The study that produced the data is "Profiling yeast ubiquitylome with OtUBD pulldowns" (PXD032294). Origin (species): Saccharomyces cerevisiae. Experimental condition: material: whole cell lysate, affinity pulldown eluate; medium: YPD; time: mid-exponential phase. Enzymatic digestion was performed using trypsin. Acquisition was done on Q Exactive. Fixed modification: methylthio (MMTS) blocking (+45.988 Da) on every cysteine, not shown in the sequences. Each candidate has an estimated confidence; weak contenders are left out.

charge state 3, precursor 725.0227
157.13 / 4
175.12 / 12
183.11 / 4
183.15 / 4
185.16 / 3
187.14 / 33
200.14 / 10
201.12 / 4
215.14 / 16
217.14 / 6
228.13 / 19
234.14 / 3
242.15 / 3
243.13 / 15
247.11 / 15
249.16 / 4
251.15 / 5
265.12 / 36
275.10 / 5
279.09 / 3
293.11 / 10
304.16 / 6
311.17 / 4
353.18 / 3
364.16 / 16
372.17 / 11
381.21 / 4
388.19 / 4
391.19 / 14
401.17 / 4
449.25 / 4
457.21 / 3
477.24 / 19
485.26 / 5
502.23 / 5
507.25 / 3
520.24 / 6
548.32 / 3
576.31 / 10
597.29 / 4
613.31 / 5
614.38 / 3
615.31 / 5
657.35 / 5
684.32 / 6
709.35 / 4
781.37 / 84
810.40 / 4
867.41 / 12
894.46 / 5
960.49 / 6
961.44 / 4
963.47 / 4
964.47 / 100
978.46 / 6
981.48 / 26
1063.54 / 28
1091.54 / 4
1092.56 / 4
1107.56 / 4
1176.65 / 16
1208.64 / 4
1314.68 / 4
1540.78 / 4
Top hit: IEELQYDSTLSLPSSEFSK
Estimated probability: 0.99
Formula: C96H149N21O36 | Theoretical neutral mass: 2172.0474 Da | Bonds covered: 11 of 18 | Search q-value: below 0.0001 | From protein: Proliferating cell nuclear antigen (POL30, P15873) | Organism: Saccharomyces cerevisiae
Assignments:
183.11: int. LS-H2O
201.12: int. LS
215.14: a2
234.14: y2
242.15: int. LQ
243.13: b2
372.17: b3
381.21: y3
391.19: y7 2+
401.17: int. PSSE
485.26: b4
520.24: int. LQYD
597.29: y5
613.31: b5
684.32: y6
781.37: y7
894.46: y8
963.47: y9-H2O
964.47: y9-NH3
981.48: y9